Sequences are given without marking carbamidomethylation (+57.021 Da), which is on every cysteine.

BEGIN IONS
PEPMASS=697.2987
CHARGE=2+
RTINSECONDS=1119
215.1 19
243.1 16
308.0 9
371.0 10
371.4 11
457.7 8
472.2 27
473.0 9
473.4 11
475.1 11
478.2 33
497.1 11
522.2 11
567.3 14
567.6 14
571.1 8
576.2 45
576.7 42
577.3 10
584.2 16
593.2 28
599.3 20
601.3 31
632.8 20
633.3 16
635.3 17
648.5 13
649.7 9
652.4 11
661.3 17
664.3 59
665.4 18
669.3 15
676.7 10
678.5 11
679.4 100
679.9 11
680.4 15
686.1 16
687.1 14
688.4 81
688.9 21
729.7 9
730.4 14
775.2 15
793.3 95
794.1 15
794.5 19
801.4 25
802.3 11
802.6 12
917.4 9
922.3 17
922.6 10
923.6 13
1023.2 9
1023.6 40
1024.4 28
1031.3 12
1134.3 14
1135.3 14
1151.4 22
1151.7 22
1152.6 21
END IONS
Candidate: LEQTEEADDSEK
Match confidence: 99%
Molecular formula: C55H88N14O28
Calculated monoisotopic mass: 1392.5892 Da
Precursor mass error: -4.6 ppm
Cleavages seen: 8 of 11
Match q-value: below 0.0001
Observed mass: 1392.583 Da
Assigned peaks: 215.1 [a2]; 243.1 [b2]; 472.2 [b4]; 478.2 [y4]; 576.7 [y10^2+]; 584.2 [b5-17]; 593.2 [y5]; 601.3 [b5]; 664.3 [y6]; 665.4 [y6 M+1]; 688.4 [precursor-18^2+]; 730.4 [b6]; 793.3 [y7]; 794.1 [y7 M+1]; 801.4 [b7]; 802.3 [b7 M+1]; 922.3 [y8]; 1023.6 [y9]; 1024.4 [y9 M+1]; 1031.3 [b9]; 1151.4 [y10]

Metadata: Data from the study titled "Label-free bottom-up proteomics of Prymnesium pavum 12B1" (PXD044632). Sample: Prymnesium parvum. The sample: strain: 12B1; material: lyophilized cell pellet; extract: tryptic peptides (urea/SDS lysate). The protein sample was treated with trypsin for digestion. For these measurements the instrument was Orbitrap Fusion and fragmentation was done by CID. The fragment scans are low resolution (about ±0.5 m/z).